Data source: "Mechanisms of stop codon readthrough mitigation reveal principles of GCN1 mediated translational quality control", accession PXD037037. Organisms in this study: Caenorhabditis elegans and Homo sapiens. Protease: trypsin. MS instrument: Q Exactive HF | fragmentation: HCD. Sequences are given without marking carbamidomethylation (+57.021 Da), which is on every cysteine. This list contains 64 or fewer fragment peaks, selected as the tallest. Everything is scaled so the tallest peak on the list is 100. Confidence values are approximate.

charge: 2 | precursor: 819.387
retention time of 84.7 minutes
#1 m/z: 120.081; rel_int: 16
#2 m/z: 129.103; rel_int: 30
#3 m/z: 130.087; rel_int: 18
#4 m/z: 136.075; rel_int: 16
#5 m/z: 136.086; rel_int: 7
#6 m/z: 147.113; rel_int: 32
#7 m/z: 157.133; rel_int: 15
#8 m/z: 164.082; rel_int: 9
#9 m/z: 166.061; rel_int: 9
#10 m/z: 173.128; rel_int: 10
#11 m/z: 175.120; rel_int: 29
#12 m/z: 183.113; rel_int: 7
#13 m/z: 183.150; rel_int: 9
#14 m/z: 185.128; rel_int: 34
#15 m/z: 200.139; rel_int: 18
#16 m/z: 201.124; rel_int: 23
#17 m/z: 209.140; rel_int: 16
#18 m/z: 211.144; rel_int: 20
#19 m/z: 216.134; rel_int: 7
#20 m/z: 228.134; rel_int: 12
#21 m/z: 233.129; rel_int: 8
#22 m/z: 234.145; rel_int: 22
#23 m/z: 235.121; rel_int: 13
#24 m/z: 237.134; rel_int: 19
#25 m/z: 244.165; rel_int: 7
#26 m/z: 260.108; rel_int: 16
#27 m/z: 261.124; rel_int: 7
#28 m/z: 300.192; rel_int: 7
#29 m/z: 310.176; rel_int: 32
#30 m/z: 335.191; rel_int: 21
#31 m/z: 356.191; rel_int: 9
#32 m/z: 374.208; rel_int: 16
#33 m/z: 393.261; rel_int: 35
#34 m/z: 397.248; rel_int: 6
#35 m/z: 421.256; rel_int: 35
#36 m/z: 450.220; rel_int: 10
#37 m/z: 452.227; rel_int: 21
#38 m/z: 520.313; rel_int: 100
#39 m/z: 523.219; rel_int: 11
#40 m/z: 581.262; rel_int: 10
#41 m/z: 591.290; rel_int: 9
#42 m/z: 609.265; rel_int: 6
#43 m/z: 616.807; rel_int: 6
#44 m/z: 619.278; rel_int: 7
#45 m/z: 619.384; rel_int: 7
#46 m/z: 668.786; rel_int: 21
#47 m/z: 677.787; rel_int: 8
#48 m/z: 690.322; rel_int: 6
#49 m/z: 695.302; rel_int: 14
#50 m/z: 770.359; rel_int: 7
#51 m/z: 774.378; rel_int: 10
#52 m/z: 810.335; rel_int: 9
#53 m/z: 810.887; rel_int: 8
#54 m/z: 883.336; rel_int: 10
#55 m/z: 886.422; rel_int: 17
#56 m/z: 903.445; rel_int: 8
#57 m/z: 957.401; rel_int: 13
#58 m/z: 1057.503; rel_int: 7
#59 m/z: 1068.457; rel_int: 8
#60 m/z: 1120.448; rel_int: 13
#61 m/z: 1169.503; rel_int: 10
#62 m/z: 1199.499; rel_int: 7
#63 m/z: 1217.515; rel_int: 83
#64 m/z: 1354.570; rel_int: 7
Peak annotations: 147.113 y(1); 234.145 y(2); 335.191 y(3); 450.220 y(4); 581.262 y(5); 695.302 y(6); 810.335 y(7); 957.401 y(8); 1120.448 y(9); 1217.515 y(10); 609.265 y(10) 2+; 1354.570 y(11); 677.787 y(11) 2+; 185.128 b(2); 421.256 b(4); 1057.503 b(9); 129.103 y(1)-H2O; 130.087 y(1)-NH3; 216.134 y(2)-H2O; 1199.499 y(10)-H2O; 668.786 y(11)-H2O 2+; 157.133 a(2); 393.261 a(4); 209.140 int VH-CO; 233.129 int PY-CO; 235.121 int HP; 237.134 int VH; 261.124 int PY; 523.219 int PYFD; 120.081 immonium F; 136.075 immonium Y
Possible identities:
1. ALVHPYFDNMDTSK	99%
Modified residues: none; Formula: C73H108N18O23S; Share of listed intensity explained: 54%; Bond coverage: 12 of 13; From protein: Cyclin-dependent kinase 1 (cdk-1, P34556); Location: 306-319; Species: Caenorhabditis elegans; Order not fixed by the main ion series: A1-L2